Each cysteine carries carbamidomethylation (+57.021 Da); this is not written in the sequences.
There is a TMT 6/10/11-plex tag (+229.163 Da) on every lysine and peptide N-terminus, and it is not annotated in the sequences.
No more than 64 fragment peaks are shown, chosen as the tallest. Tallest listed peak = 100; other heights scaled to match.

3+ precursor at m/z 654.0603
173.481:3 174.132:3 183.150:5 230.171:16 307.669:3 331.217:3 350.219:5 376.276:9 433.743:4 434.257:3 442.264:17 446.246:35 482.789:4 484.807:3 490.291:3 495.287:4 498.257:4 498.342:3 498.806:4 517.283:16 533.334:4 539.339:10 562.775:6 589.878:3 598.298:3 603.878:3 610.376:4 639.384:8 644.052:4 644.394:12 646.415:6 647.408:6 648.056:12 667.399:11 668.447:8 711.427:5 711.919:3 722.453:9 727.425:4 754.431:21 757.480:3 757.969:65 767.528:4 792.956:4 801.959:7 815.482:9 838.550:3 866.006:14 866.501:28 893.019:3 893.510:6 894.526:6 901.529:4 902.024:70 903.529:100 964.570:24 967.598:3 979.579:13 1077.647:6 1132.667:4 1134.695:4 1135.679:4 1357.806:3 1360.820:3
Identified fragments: 376.276 is y1 +K; 539.339 is y2 +Y; 610.376 is y3 +A; 667.399 is y4 +G; 754.431 is y5 +S; 434.257 is y6^2 +I; 964.570 is y7 +P; 482.789 is y7^2; 1077.647 is y8 +L; 722.453 is y11^2 +PLR; 757.969 is y12^2 +A; 815.482 is y13^2 +D; 331.217 is b1 +T; 446.246 is b2 +D; 517.283 is b3 +A; 727.425 is b5 +PL; 442.264 is b6^2 +R; 498.806 is b7^2 +L; 603.878 is b9^2 +PI; 711.427 is b12^2 +SGA; 792.956 is b13^2 +Y; 866.501 is b6-NH3; 979.579 is b7-NH3; 490.291 is b7-NH3^2; 648.056 is precursor-H2O^3; 230.171 is intact tag
Top candidate: TDAPLRLPISGAYK, 99%
PTMs: only the fixed ones
Calculated mass: 1959.1559 Da
Precursor mass error: +1.6 ppm
Measured neutral mass: 1959.159 Da

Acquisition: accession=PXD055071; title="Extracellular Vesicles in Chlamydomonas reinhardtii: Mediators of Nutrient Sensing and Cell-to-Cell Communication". Source species: Chlamydomonas reinhardtii. Recorded for this sample: material: extracellular vesicles from culture medium. The proteins had been digested by trypsin. Instrument used: Orbitrap Fusion. Fragmentation used: HCD.